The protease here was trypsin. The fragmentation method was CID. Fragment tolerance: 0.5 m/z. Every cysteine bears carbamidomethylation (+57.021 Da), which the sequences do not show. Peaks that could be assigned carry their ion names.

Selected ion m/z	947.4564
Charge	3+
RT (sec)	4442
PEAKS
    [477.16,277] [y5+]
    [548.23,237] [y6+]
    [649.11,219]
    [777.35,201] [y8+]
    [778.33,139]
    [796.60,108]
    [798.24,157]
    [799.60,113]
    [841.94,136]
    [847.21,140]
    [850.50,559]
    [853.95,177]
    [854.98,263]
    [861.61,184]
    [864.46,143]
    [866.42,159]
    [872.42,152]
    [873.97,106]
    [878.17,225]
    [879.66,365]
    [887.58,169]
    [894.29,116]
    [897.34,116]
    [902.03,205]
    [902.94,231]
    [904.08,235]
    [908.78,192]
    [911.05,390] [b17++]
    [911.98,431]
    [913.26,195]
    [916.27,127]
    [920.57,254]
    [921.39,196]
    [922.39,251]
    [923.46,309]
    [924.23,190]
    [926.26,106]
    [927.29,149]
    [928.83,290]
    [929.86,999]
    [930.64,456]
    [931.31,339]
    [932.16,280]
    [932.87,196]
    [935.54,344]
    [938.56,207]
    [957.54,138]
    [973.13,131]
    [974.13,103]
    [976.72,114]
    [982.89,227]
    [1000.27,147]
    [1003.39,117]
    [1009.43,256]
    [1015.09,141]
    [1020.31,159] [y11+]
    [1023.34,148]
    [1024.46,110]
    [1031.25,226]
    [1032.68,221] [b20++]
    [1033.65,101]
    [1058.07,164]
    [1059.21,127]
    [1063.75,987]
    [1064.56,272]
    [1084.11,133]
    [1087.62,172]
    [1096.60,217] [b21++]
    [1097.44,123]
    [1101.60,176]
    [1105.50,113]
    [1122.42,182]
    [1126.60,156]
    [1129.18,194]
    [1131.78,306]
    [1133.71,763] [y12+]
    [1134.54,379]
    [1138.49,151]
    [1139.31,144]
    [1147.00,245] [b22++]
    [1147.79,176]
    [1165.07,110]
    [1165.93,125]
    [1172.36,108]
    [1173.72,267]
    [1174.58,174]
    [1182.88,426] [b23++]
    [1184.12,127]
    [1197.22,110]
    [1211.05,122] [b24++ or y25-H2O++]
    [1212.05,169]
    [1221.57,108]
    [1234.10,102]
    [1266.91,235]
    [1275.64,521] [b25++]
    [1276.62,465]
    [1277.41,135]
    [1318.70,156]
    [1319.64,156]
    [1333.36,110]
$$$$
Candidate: TYHGNGINFGDGFVEVLAATQTAGESGK
Match confidence: strong
Calculated mass: 2839.3413 Da
Bond coverage: 7 of 27
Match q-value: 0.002
Observed mass: 2839.347 Da